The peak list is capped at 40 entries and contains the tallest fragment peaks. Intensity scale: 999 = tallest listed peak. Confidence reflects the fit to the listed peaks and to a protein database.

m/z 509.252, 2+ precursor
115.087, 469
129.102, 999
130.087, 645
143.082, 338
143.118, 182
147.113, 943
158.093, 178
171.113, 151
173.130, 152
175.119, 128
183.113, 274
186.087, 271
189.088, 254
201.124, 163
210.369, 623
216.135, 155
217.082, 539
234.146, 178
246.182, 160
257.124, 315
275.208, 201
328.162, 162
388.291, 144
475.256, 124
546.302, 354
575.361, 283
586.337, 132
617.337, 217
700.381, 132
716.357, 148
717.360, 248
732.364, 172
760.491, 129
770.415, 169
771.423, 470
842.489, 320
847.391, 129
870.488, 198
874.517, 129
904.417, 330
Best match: LGDDAASNVR (99%)
Modifications: none
Monoisotopic mass: 1016.4887 Da
Explained intensity: 16%
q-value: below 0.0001
Source protein: 4-deoxy-L-threo-5-hexosulose-uronate ketol-isomerase (kduI, P50843)
Location: 149-158
Taxon: Bacillus subtilis
Ions assigned: y_1 (175.119), y_5 (546.302), y_6 (617.337), y_7 (732.364), y_8 (847.391), y_9 (904.417), b_2 (171.113), y_1-NH3 (158.093), a_2 (143.118)

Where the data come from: Organism of origin: Bacillus subtilis subsp. subtilis str. 168. Recorded for this sample: strain: 168. Protease: trypsin. MS instrument: Q Exactive.